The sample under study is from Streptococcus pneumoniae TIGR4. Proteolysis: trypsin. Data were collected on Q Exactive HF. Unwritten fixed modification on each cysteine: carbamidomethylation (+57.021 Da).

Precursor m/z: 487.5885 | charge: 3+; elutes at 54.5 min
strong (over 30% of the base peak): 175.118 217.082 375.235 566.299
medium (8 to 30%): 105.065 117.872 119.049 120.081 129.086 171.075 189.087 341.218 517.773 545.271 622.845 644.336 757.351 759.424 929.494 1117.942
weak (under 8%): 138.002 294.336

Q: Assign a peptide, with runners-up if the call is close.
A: TDIPSFRPGDTVR, almost certain

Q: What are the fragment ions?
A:
* 175.118 = y1+
* 375.235 = y3+
* 644.336 = y6+
* 517.773 = y9++
* 566.299 = y10++
* 622.845 = y11++
* 217.082 = b2+
* 129.086 = y2-NH3++
* 929.494 = y8-H2O+
* 189.087 = a2+
* 120.081 = Imm-F

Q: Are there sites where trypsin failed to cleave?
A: The peptide contains none.

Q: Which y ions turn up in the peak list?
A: y1, y3, y6, y9, y10 and y11.